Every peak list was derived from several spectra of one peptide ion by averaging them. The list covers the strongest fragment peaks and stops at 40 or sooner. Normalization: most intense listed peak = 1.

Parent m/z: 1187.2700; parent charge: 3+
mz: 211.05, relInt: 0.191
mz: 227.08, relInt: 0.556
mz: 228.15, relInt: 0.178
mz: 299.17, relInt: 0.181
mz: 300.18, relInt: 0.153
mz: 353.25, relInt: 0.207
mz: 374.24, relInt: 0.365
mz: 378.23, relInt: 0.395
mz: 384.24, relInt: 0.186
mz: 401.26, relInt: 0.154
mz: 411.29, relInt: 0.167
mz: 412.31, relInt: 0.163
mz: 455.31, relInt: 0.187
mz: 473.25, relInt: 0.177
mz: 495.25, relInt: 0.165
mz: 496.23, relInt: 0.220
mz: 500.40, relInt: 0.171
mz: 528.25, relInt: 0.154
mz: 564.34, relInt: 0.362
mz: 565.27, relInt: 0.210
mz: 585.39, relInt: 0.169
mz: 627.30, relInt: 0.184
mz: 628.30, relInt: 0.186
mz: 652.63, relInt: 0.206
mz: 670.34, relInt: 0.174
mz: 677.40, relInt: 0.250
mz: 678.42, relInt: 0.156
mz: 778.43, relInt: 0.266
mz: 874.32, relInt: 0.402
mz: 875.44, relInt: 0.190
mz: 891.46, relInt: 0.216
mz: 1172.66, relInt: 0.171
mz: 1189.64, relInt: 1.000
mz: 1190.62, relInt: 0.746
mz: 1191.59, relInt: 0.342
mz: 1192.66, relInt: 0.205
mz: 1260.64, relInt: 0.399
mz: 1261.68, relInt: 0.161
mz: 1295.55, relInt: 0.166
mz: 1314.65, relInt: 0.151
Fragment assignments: 378.23 is y4; 564.34 is y5; 677.40 is y6; 778.43 is y7; 891.46 is y8; 1190.62 is y11; 1261.68 is y12; 1314.65 is y26(2+); 401.26 is b4; 585.39 is b6; 455.31 is b5-17; 1191.59 is y11+i
Proposed peptide: ASQNAIEAFGPLLPEFLGGSADLAPSN(+0.98)LTLWSGSK
Reliability: strong, 85%
Runners-up: ASQN(+0.98)AIEAFGPLLPEFLGGSADLAPSNLTLWSGSK, very weak, 5%
PTMs: deamidation on N27; Formula: C161H247N39O52; Monoisotopic mass: 3558.7882 Da; Intensity explained: 33%; Cleavages seen: 10 of 34; From protein: Transketolase 1 (tktA, P27302); Location: 360-394; Species: Escherichia coli; Residues whose order the peaks leave open: A1-N4, A5-I6, E7-F9, G10-L23, P25-N27, S32-K35

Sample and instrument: The sample was prepared from Escherichia coli. Fragmentation = HCD. Fragment m/z values are accurate only to about 0.5.